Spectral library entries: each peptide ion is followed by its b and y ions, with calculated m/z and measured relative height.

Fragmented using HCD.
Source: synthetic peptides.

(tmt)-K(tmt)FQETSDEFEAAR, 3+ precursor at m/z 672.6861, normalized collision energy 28
175.12 ; intensité 50 y1
496.30 ; intensité 50 b4^2
647.86 ; intensité 100 b7^2
712.38 ; intensité 50 b8^2
850.43 ; intensité 50 b10^2

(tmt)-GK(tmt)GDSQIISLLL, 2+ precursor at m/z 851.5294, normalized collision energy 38
245.19 ; intensité 8 y2
516.30 ; intensité 86 b6^2
572.84 ; intensité 100 b7^2
629.38 ; intensité 71 b8^2
672.90 ; intensité 93 b9^2
729.44 ; intensité 14 b10^2
785.98 ; intensité 4 b11^2
816.50 ; intensité 3 b4
903.53 ; intensité 1 b5
1031.59 ; intensité 5 b6
1144.67 ; intensité 4 b7
1257.76 ; intensité 2 b8
1344.79 ; intensité 1 b9

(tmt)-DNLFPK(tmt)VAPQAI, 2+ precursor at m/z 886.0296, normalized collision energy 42
132.10 ; intensité 8 y1
203.14 ; intensité 2 y2
331.20 ; intensité 4 y3
345.20 ; intensité 67 b1
428.25 ; intensité 18 y4
459.24 ; intensité 96 b2
499.29 ; intensité 4 y5
572.32 ; intensité 100 b3
587.36 ; intensité 80 b6^2
636.89 ; intensité 46 b7^2
672.41 ; intensité 24 b8^2
719.39 ; intensité 83 b4
720.93 ; intensité 3 b9^2
784.96 ; intensité 5 b10^2
816.45 ; intensité 4 b5
955.61 ; intensité 1 y7
1052.67 ; intensité 8 y8
1173.70 ; intensité 7 b6
1199.73 ; intensité 2 y9
1272.77 ; intensité 2 b7
1343.81 ; intensité 1 b8

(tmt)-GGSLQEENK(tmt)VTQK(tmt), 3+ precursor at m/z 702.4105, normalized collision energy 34
287.19 ; intensité 14 b1
344.21 ; intensité 10 b2
376.28 ; intensité 63 y1
431.25 ; intensité 29 b3
504.33 ; intensité 34 y2
531.36 ; intensité 24 y5^2
544.33 ; intensité 20 b4
588.38 ; intensité 63 y6^2
605.38 ; intensité 100 y3
652.90 ; intensité 47 y7^2
672.39 ; intensité 32 b5
701.39 ; intensité 96 b9^2
704.45 ; intensité 47 y4
717.42 ; intensité 21 y8^2
750.92 ; intensité 59 b10^2
781.45 ; intensité 20 y9^2
801.43 ; intensité 55 b6
837.99 ; intensité 11 y10^2
865.48 ; intensité 21 b12^2
881.51 ; intensité 8 y11^2
910.02 ; intensité 11 y12^2
930.47 ; intensité 23 b7
1044.52 ; intensité 9 b8

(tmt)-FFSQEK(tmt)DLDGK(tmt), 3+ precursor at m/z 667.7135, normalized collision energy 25
376.28 ; intensité 3 y1
377.24 ; intensité 12 b1
433.30 ; intensité 75 y2
524.31 ; intensité 6 b2
548.32 ; intensité 11 y3
567.35 ; intensité 21 y6^2
611.34 ; intensité 4 b3
613.35 ; intensité 12 b6^2
631.87 ; intensité 5 y7^2
661.41 ; intensité 34 y4
670.87 ; intensité 66 b7^2
695.90 ; intensité 5 y8^2
727.41 ; intensité 11 b8^2
739.42 ; intensité 17 y9^2
776.44 ; intensité 6 y5
784.92 ; intensité 100 b9^2
812.95 ; intensité 21 y10^2
868.44 ; intensité 10 b5

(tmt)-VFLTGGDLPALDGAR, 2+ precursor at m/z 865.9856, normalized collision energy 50
175.12 ; intensité 93 y1
246.16 ; intensité 5 y2
303.18 ; intensité 100 y3
329.24 ; intensité 93 b1
418.20 ; intensité 4 y4
476.31 ; intensité 52 b2
531.29 ; intensité 2 y5
589.39 ; intensité 16 b3
602.33 ; intensité 1 y6
690.44 ; intensité 6 b4
699.38 ; intensité 5 y7
747.46 ; intensité 1 b5
804.48 ; intensité 3 b6
812.46 ; intensité 7 y8
919.51 ; intensité 20 b7

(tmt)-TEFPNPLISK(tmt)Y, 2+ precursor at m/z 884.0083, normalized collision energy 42
331.22 ; intensité 28 b1
460.26 ; intensité 100 b2
539.34 ; intensité 14 y2
607.33 ; intensité 48 b3
626.37 ; intensité 38 y3
704.38 ; intensité 5 b4
739.46 ; intensité 16 y4
793.47 ; intensité 2 b10^2
818.42 ; intensité 31 b5
852.54 ; intensité 3 y5
915.48 ; intensité 4 b6
949.59 ; intensité 23 y6
1028.56 ; intensité 9 b7
1063.63 ; intensité 3 y7
1141.65 ; intensité 4 b8
1160.69 ; intensité 9 y8
1228.68 ; intensité 1 b9
1307.76 ; intensité 2 y9

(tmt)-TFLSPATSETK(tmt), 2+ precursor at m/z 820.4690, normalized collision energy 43
331.22 ; intensité 100 b1
376.28 ; intensité 36 y1
477.32 ; intensité 36 y2
478.29 ; intensité 92 b2
591.37 ; intensité 43 b3
606.37 ; intensité 10 y3
678.40 ; intensité 26 b4
693.40 ; intensité 14 y4
775.46 ; intensité 1 b5
794.45 ; intensité 11 y5
846.49 ; intensité 4 b6
865.48 ; intensité 4 y6
947.54 ; intensité 2 b7
962.54 ; intensité 18 y7
1034.57 ; intensité 2 b8
1049.57 ; intensité 7 y8
1162.65 ; intensité 2 y9
1163.61 ; intensité 2 b9
1309.72 ; intensité 1 y10

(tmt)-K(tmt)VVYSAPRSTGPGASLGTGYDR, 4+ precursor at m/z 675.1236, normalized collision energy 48
175.12 ; intensité 100 y1
290.15 ; intensité 7 y2
294.22 ; intensité 35 b1^2
343.75 ; intensité 23 b2^2
393.29 ; intensité 28 b3^2
453.21 ; intensité 5 y3
453.96 ; intensité 2 b8^3
474.82 ; intensité 23 b4^2
510.23 ; intensité 9 y4
518.33 ; intensité 29 b5^2
535.66 ; intensité 2 b11^3
553.85 ; intensité 20 b6^2
587.01 ; intensité 5 b13^3
587.43 ; intensité 14 b1
610.69 ; intensité 2 b14^3
611.28 ; intensité 6 y5
639.70 ; intensité 2 b15^3
668.30 ; intensité 20 y6
686.50 ; intensité 7 b2
781.38 ; intensité 6 y7
785.56 ; intensité 6 b3
802.98 ; intensité 2 b11^2
868.42 ; intensité 7 y8
880.02 ; intensité 3 b13^2
939.45 ; intensité 3 y9
948.63 ; intensité 4 b4
959.05 ; intensité 2 b15^2
996.47 ; intensité 3 y10
1035.66 ; intensité 4 b5
1093.53 ; intensité 5 y11
1106.70 ; intensité 3 b6
1150.55 ; intensité 4 y12
1251.60 ; intensité 2 y13
1338.63 ; intensité 2 y14

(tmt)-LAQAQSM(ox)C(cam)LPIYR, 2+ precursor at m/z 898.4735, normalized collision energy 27
175.12 ; intensité 58 y1
338.18 ; intensité 17 y2
343.25 ; intensité 100 b1
414.29 ; intensité 67 b2
542.35 ; intensité 50 b3
548.32 ; intensité 50 y4
613.39 ; intensité 33 b4
661.40 ; intensité 8 y5
741.45 ; intensité 33 b5
821.43 ; intensité 17 y6
828.48 ; intensité 8 b6
1248.63 ; intensité 17 b9

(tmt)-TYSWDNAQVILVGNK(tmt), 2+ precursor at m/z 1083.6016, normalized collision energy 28
331.22 ; intensité 23 b1
376.28 ; intensité 29 y1
490.32 ; intensité 16 y2
494.28 ; intensité 20 b2
547.34 ; intensité 100 y3
581.31 ; intensité 21 b3
646.41 ; intensité 38 y4
759.49 ; intensité 49 y5
767.39 ; intensité 12 b4
872.58 ; intensité 32 y6
882.42 ; intensité 60 b5
971.65 ; intensité 13 y7
996.46 ; intensité 10 b6
1067.50 ; intensité 17 b7
1099.70 ; intensité 13 y8
1170.74 ; intensité 9 y9
1195.56 ; intensité 25 b8
1284.78 ; intensité 35 y10
1294.63 ; intensité 24 b9
1399.81 ; intensité 9 y11
1407.71 ; intensité 28 b10
1520.79 ; intensité 14 b11
1619.86 ; intensité 15 b12

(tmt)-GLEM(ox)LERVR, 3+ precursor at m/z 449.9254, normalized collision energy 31
175.12 ; intensité 53 y1
215.65 ; intensité 37 y3^2
274.19 ; intensité 12 y2
280.17 ; intensité 4 y4^2
287.19 ; intensité 7 b1
336.71 ; intensité 11 y5^2
400.28 ; intensité 39 b2
410.23 ; intensité 19 y6^2
430.29 ; intensité 5 y3
474.75 ; intensité 1 y7^2
529.32 ; intensité 100 b3
537.79 ; intensité 24 b7^2
559.33 ; intensité 5 y4
587.33 ; intensité 12 b8^2
672.42 ; intensité 5 y5
676.35 ; intensité 18 b4
789.44 ; intensité 3 b5
918.48 ; intensité 5 b6

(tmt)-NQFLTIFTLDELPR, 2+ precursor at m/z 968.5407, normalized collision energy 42
175.12 ; intensité 42 y1
272.17 ; intensité 59 y2
344.21 ; intensité 77 b1
385.26 ; intensité 49 y3
472.27 ; intensité 82 b2
514.30 ; intensité 100 y4
619.34 ; intensité 56 b3
629.33 ; intensité 8 y5
732.42 ; intensité 34 b4
742.41 ; intensité 5 y6
833.47 ; intensité 39 b5
843.46 ; intensité 5 y7
946.56 ; intensité 16 b6
990.53 ; intensité 8 y8
1093.62 ; intensité 4 b7
1103.61 ; intensité 5 y9
1194.67 ; intensité 2 b8
1204.66 ; intensité 6 y10
1317.74 ; intensité 4 y11
1422.78 ; intensité 2 b10
1464.81 ; intensité 2 y12

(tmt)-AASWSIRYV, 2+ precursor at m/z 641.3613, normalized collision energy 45
118.09 ; intensité 9 y1
281.15 ; intensité 24 y2
301.21 ; intensité 71 b1
372.24 ; intensité 55 b2
437.25 ; intensité 14 y3
459.28 ; intensité 100 b3
501.29 ; intensité 18 b7^2
550.33 ; intensité 8 y4
582.82 ; intensité 4 b8^2
637.37 ; intensité 7 y5
645.36 ; intensité 59 b4
732.39 ; intensité 80 b5
823.45 ; intensité 7 y6
845.47 ; intensité 14 b6
910.48 ; intensité 8 y7
981.52 ; intensité 19 y8